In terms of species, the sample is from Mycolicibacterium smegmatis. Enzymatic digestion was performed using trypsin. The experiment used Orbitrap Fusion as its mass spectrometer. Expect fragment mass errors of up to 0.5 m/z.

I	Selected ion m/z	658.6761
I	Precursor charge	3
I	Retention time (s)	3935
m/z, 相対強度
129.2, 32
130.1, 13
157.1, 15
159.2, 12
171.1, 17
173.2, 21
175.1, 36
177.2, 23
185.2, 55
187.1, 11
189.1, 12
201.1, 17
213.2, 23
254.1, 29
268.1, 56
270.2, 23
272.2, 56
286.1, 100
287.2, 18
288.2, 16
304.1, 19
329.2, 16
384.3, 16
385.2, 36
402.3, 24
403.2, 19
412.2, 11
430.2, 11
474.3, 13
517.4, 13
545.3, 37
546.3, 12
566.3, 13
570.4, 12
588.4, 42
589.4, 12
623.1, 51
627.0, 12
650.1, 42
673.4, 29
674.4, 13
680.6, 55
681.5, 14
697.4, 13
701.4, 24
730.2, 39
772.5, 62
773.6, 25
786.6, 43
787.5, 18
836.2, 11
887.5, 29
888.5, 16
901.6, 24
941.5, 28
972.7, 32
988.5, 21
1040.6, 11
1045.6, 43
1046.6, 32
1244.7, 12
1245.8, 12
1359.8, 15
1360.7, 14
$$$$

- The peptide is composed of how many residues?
  It has 20 residues.

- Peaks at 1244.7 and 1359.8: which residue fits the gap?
  Difference 115.1, in line with aspartate (D) (residue mass 115.0).

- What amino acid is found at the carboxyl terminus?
  Lysine, symbol K.

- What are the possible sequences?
  DSTVIVDGGGTAEAIADRVK
Confidence: 99%

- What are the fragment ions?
  - y3, 402.3
- y4, 517.4
- y5, 588.4
- y6, 701.4
- y7, 772.5
- y8, 901.6
- y9, 972.7
- y13, 1244.7
- y13++, 623.1
- y14, 1359.8
- y14++, 680.6
- y15++, 730.2
- y16++, 786.6
- y17++, 836.2
- b3, 304.1
- y1-H2O, 129.2
- y3-H2O, 384.3
- y5-H2O, 570.4
- b3-H2O, 286.1
- b4-H2O, 385.2
- a2, 175.1
- y5 M+1, 589.4
- y7 M+1, 773.6
- y13 M+1, 1245.8
- y14 M+1, 1360.7

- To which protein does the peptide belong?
  Chaperonin GroEL 1 (groEL1, A0QSS4), residues 326 to 345.

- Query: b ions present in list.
  b3.

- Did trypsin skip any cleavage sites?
  1, on the C-terminal side of R18.

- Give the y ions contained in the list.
  y3, y4, y5, y6, y7, y8, y9, y13, y14, y15, y16 and y17.